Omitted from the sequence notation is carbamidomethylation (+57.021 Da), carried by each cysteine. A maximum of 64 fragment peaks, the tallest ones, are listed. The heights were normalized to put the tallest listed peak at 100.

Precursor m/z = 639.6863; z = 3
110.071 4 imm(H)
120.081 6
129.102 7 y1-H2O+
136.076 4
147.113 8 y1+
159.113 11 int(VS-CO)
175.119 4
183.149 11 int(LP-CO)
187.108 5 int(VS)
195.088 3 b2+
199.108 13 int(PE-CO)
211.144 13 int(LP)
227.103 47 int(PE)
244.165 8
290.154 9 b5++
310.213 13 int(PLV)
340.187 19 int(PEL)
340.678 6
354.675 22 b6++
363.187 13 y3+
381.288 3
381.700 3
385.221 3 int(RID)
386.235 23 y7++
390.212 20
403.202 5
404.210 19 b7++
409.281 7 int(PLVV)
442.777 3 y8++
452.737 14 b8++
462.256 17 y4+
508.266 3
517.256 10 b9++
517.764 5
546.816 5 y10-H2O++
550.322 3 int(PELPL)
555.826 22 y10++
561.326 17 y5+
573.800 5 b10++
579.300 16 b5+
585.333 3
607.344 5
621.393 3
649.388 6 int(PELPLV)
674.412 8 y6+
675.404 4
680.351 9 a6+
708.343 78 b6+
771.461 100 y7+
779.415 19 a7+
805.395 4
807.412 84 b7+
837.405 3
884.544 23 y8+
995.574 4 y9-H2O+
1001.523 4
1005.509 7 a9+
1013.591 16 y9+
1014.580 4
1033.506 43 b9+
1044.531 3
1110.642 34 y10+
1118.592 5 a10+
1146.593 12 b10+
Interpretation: GHRIDEVPELPLVVSEK
Estimated probability: 0.99
Mods: none | Share of listed intensity explained: 89% | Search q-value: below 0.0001 | Protein match: Ribosomal protein RPL4 (RPL4, S8ESF3) | Residues: 173-189 | Taxon: Toxoplasma gondii | Measured neutral mass: 1916.037 Da

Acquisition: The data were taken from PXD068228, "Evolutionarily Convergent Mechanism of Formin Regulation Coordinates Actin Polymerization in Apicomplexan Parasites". Species of origin: Toxoplasma gondii ME49. The sample: strain: ME49; extract: in-gel tryptic digest. The enzyme used for digestion was trypsin. The mass spectrometer was Orbitrap Eclipse.